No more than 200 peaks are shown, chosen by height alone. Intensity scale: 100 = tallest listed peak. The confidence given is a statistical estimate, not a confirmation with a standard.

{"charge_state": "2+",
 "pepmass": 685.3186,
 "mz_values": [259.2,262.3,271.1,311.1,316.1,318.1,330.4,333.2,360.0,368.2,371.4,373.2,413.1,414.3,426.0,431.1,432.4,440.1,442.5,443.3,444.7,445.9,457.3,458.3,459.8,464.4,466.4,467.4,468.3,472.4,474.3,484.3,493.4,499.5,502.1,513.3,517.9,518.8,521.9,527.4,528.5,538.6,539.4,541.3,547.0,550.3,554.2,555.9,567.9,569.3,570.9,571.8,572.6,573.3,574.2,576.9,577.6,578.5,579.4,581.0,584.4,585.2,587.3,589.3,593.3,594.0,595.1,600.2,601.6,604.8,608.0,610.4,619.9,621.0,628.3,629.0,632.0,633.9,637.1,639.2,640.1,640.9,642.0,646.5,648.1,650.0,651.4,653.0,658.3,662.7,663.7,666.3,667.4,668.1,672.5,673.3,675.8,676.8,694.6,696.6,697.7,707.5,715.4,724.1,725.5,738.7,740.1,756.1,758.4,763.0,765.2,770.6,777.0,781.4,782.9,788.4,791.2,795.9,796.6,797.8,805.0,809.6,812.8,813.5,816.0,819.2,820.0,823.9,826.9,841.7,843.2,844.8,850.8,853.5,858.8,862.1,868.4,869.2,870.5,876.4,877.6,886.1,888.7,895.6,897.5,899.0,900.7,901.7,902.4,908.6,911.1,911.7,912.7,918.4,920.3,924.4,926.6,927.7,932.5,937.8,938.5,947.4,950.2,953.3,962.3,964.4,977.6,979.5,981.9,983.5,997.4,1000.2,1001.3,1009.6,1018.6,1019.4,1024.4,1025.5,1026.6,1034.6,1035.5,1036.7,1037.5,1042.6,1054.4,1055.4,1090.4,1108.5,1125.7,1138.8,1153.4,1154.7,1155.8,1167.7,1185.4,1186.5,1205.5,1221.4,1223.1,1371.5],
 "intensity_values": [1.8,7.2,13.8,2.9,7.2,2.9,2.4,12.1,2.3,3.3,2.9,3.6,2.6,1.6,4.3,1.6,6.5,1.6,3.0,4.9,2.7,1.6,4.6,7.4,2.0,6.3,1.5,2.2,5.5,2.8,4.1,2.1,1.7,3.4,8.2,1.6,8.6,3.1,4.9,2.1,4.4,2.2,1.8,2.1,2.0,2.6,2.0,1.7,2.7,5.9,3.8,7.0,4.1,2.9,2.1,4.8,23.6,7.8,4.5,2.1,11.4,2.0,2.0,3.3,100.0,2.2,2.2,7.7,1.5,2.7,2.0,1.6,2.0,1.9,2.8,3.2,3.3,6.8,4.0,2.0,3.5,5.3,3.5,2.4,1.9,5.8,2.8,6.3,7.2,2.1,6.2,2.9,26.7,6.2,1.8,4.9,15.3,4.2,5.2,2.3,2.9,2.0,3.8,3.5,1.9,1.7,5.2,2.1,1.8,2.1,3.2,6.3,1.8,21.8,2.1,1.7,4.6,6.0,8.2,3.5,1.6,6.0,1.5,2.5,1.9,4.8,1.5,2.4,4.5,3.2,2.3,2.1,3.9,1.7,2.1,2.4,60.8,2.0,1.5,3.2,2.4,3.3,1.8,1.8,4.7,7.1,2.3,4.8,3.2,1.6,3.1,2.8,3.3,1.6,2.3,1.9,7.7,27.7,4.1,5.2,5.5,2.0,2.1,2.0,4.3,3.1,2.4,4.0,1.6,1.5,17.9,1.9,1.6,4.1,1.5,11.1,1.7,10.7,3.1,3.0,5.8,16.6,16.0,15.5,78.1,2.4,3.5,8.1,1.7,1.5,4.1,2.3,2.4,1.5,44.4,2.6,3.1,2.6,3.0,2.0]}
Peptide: ALMGESSDFVADK
Confidence: near certain
Molecular formula: C58H92N14O22S
Theoretical neutral mass: 1368.6231 Da
Explained intensity: 37%
Cleavages seen: 7 of 12
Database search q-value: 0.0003
Protein match: Os01g0841600 protein (Os01g0841600, Q8LR75)
Residues: 102-114
Organism: Oryza sativa
Neutral mass: 1368.623 Da
Fragment annotation: 333.2 y3, 373.2 b4, 484.3 b5-H2O, 502.1 b5, 584.4 y11-H2O²⁺, 589.3 b6, 593.3 y11²⁺, 658.3 b7-H2O, 781.4 y7, 868.4 y8, 869.2 y8 isotope, 997.4 y9, 1019.4 b10-H2O, 1037.5 b10, 1054.4 y10, 1055.4 y10 isotope, 1090.4 b11-H2O, 1108.5 b11, 1185.4 y11, 1186.5 y11 isotope, 1205.5 b12-H2O

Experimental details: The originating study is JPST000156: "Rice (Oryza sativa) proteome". Source species: Oryza sativa. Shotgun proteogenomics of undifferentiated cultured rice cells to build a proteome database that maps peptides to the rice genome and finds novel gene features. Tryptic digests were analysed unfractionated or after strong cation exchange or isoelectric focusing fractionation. Experimental condition: material: undifferentiated cultured cells; extract: tryptic digest. Protease used: trypsin. The mass spectrometer used for acquisition was LTQ Orbitrap. MS2 resolution: low (0.5 m/z tolerance).